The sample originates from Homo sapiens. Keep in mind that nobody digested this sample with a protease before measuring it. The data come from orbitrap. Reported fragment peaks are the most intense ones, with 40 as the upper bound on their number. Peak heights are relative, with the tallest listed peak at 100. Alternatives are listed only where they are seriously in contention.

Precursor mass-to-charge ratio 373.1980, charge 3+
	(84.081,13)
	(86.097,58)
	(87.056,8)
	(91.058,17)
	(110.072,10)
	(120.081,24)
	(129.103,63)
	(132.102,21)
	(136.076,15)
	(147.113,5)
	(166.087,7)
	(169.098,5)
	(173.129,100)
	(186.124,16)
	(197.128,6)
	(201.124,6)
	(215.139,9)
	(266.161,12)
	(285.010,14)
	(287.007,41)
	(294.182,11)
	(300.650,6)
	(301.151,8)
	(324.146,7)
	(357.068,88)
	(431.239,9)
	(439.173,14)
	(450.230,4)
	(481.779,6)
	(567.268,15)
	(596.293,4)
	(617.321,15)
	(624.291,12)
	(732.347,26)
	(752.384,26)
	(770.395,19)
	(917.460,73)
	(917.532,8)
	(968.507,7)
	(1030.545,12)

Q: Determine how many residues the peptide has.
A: It has 9 residues.

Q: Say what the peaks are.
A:
166.087: y1+ +F
294.182: y2+ +K
431.239: y3+ +H
617.321: y4+ +W
732.347: y5+ +D
917.460: y7+ +GK
1030.545: y8+ +L
201.124: b2+ +SL
300.650: y4-NH3++
450.230: y7-H2O++
173.129: a2+
186.124: internal GK
266.161: internal HK
301.151: internal GKD
324.146: internal WH
439.173: internal DWH
567.268: internal KDWH
84.081: immonium K-NH3
86.097: immonium L/I
110.072: immonium H
120.081: immonium F

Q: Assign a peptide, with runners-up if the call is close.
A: SLGKDWHKF (99%)